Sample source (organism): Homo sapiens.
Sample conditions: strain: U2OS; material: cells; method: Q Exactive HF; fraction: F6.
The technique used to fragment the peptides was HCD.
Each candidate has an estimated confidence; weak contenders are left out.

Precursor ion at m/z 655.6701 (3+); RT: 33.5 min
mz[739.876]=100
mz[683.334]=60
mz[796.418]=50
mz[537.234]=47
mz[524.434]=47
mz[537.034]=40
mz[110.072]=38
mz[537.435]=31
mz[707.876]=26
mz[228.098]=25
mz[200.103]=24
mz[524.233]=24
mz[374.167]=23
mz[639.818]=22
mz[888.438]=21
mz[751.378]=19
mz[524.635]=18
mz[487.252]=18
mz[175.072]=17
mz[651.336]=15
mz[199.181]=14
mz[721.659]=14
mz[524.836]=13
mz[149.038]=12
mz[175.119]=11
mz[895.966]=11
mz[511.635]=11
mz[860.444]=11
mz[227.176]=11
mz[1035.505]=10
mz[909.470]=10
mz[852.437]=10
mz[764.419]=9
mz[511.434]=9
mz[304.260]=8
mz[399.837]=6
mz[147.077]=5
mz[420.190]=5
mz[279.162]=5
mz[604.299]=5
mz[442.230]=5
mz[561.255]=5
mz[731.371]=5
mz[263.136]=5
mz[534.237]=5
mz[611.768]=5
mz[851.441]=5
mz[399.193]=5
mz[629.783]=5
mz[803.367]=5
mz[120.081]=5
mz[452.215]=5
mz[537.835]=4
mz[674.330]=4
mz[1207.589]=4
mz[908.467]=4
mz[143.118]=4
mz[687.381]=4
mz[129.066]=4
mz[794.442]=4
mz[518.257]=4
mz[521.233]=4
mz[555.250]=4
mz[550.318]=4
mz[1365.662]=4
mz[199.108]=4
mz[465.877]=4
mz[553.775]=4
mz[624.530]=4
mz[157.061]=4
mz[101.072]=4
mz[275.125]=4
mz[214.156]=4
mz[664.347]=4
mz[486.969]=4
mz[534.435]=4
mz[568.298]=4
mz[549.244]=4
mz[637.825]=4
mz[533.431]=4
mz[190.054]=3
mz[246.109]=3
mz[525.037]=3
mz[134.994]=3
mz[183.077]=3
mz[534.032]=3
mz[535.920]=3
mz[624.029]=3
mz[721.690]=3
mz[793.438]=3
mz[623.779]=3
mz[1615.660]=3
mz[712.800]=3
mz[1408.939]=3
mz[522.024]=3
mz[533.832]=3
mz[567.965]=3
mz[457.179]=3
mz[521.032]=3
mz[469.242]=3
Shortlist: {"SSAQIISATAFHSSM[Oxidation]ALAR": "near certain, 99%"}
PTMs: oxidation on M15 | Calculated monoisotopic mass: 1963.9786 Da | Precursor error: +5.0 ppm | Explained intensity: 55% | From protein: Transcriptional enhancer factor TEF-3 (TEAD4, Q15561) | Residues: 134-152 | Organism: Homo sapiens | Precursor neutral mass: 1963.988 Da
Fragment matches:
| m/z | ion |
|---|---|
| 101.07 | immonium Q |
| 110.07 | immonium H |
| 120.08 | immonium F |
| 147.08 | a2 |
| 157.06 | b2-H2O |
| 175.07 | b2 |
| 175.12 | y1 |
| 199.18 | II-CO internal |
| 200.10 | AQ internal |
| 227.18 | II internal |
| 228.10 | b3-H2O |
| 246.11 | b3 |
| 374.17 | b4 |
| 469.24 | b5-H2O |
| 487.25 | b5 |
| 518.26 | y9++ |
| 553.78 | y10++ |
| 604.30 | y11++ |
| 639.82 | y12++ |
| 651.34 | y13-CH4SO++ |
| 664.35 | y6 |
| 674.33 | y13-H2O++ |
| 683.33 | y13++ |
| 687.38 | y7-CH4SO |
| 707.88 | y14-CH4SO++ |
| 739.88 | y14++ |
| 751.38 | y7 |
| 764.42 | y15-CH4SO++ |
| 796.42 | y15++ |
| 851.44 | y16-H2O++ |
| 860.44 | y16++ |
| 888.44 | y8 |
| 895.97 | y17++ |
| 1035.51 | y9 |
| 1207.59 | y11 |
| 1365.66 | y13 |